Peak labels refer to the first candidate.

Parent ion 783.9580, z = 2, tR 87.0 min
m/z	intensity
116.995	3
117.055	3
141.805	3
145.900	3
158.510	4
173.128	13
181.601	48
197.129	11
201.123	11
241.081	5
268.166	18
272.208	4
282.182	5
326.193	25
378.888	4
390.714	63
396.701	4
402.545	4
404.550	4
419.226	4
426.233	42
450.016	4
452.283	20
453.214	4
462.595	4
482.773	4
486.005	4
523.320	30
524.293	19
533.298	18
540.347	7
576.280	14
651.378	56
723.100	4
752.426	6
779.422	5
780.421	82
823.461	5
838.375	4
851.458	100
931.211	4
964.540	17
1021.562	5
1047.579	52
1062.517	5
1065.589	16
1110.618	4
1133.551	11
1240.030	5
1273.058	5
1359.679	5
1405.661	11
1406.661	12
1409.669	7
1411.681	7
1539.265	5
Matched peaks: b1+ +(+304.21)-F = 452.283, b2+ +A = 523.320, b3+ +Q = 651.378, b4+ +E = 780.421, b5+ +A = 851.458, b6+ +L = 964.540, b7+ +T = 1065.589, b7-H2O+ = 1047.579, a4+ = 752.426, a5+ = 823.461, internal-TV-CO = 173.128, internal-TV = 201.123
Plausible peptides:
1. (+304.21)-FAQEALTVLSLA: near certain, 99%
Modifications: a TMTpro tag on the N-terminus
Precursor error: +1.6 ppm
Backbone bonds with an ion: 7 of 11
Source protein: Serine/threonine-protein phosphatase 2A 65 kDa regulatory subunit A alpha isoform (Ppp2r1a, Q76MZ3)
Species: Mus musculus
Termini: one end was not made by the enzyme
Residues the ladder does not order: V8-A12

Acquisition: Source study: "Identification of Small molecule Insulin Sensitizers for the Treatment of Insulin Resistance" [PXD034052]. Sampled organism(s): Mus musculus. Protease used: trypsin. Mass spectrometer Orbitrap Eclipse, fragmentation HCD.